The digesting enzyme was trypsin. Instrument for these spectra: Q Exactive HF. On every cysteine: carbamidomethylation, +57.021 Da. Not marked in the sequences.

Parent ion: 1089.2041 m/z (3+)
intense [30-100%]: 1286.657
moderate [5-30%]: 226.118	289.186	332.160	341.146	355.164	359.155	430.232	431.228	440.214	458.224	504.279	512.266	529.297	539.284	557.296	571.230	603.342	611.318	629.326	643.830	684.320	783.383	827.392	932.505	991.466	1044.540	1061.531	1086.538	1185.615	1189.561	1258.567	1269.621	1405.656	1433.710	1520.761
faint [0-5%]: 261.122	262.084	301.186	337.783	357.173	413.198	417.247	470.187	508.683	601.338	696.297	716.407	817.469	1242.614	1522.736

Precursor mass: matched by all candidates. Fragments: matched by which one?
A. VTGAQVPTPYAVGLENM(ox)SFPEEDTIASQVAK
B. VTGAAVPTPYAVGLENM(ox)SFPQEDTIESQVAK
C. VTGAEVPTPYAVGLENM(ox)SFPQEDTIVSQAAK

C = VTGAEVPTPYAVGLENM(ox)SFPQEDTIVSQAAK.

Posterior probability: 0.99
Ion assignments: 289.186 y3; 417.247 y4; 504.279 y5; 603.342 y6; 817.469 y8; 932.505 y9; 1061.531 y10; 1286.657 y12; 643.830 y12 2+; 1433.710 y13; 1520.761 y14; 458.224 b5; 557.296 b6; 1086.538 b11; 1185.615 b12; 1242.614 b13; 1044.540 y10-NH3; 1269.621 y12-NH3; 440.214 b5-H2O; 539.284 b6-H2O; 430.232 a5; 529.297 a6; 226.118 internal PQ; 261.122 internal PY; 262.084 internal NM(ox); 332.160 internal PYA; 355.164 internal PQE; 359.155 internal TGAE; 431.228 internal PYAV; 470.187 internal PQED; 629.326 internal PTPYAV; 684.320 internal PQEDTI